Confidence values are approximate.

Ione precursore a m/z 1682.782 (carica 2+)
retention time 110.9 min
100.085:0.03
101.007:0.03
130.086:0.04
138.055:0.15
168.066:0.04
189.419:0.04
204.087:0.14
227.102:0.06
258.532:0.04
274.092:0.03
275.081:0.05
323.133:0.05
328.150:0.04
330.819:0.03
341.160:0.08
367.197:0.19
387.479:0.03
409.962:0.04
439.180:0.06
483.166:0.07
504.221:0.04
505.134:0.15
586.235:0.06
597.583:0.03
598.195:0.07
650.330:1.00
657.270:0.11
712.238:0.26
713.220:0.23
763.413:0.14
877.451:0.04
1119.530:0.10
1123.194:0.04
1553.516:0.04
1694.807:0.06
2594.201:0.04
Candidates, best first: {"QPNC[+57.0215]DDPETEEAALVAIDYINQNLPWGYK via the M+1 peak": 0.60}
Peak identities:
367.20  y3 +GYK
650.33  y5 +PW
763.41  y6 +L
877.45  y7 +N
130.09  y1-17
323.13  b3-17
483.17  b4-17
598.20  b5-17
712.24  b6-18
713.22  b6-17
227.10  int PE
275.08  int NC[+57.0215]
328.15  int PET
341.16  int PWG
504.22  int PWGY
505.13  int NC[+57.0215]DD
586.24  int PETEE
657.27  int PETEEA

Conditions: Taxonomy: Homo sapiens. CSF proteins reduced (DTT), alkylated (iodoacetamide), trypsin digested; nanoUPLC C18 HSS T3 column, 120 min gradient; Q Exactive DDA Top12; Progenesis label-free quantification, Mascot search. Conditions of this sample: material: cerebrospinal fluid; method: label-free nanoLC-MS/MS, Q Exactive DDA Top12. Precursors were fragmented using HCD.